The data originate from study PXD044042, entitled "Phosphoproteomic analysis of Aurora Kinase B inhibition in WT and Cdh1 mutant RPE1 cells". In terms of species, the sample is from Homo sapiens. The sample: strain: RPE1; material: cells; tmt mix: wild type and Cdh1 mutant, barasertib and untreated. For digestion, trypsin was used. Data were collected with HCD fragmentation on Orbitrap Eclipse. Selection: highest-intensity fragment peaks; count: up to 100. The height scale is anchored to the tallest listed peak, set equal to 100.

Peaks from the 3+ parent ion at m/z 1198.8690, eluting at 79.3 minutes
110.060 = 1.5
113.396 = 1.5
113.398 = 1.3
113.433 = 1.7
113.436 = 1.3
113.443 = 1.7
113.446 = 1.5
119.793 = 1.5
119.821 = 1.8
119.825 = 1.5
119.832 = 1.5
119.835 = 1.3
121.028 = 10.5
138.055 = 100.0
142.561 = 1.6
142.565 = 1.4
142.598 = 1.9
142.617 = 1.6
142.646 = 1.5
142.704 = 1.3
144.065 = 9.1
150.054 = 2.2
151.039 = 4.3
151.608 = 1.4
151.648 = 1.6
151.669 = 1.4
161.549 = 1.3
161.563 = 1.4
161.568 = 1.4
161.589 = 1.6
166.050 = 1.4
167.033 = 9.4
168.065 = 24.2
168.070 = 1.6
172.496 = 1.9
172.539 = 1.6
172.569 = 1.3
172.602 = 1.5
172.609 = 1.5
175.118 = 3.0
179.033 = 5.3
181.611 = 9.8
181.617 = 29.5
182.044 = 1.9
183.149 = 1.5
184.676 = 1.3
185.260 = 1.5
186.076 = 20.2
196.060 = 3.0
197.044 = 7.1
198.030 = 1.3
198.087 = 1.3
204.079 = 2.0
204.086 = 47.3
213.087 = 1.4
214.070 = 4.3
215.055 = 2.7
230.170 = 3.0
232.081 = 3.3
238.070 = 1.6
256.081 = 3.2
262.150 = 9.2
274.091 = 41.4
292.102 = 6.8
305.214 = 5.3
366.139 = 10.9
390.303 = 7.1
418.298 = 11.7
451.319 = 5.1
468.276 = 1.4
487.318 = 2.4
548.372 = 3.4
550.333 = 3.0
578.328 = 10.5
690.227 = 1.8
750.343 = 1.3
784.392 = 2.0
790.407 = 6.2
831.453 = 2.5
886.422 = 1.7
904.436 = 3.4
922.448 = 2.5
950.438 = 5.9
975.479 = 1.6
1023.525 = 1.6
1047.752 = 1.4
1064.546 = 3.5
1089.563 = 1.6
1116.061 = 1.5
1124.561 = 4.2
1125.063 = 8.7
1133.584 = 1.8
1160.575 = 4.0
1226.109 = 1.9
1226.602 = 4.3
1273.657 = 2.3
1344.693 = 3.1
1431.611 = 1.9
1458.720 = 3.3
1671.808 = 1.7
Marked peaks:
175.118 y1
262.150 y2
418.298 b1
578.328 b2
790.407 b4
950.438 b5
1160.575 b7
1273.657 b8
1344.693 b9
390.303 a1
550.333 a2
922.448 a5
138.055 ox HexNAc fragment
144.065 ox HexNAc fragment
168.065 ox HexNAc-2H2O
186.076 ox HexNAc-H2O
204.086 ox HexNAc
274.091 ox NeuAc-H2O
292.102 ox NeuAc
366.139 ox HexHexNAc
1124.561 Y1^2
1226.109 Y2^2
213.087 internal-PD
305.214 cleaved tag
1125.063 Y1^2 iso1
1226.602 Y2^2 iso1
Peptide candidates:
  (+304.21)-LC(+57.02)PDC(+57.02)PLLAPLN(+1548.54)DSR via the M+1 peak	0.90
Mods: a TMTpro tag on the N-terminus, carbamidomethylation on C2, carbamidomethylation on C5 and an N-glycan of composition HexNAc3Hex4NeuAc1 on N12; Formula: C140[13C]7H242N26[15N]2O70S2; Calculated monoisotopic mass: 3592.5855 Da; Cleavages seen: 9 of 14; Source protein: Alpha-2-HS-glycoprotein (AHSG, P12763); Taxon: Bos taurus; Neutral mass: 3593.585 Da (M+1 peak)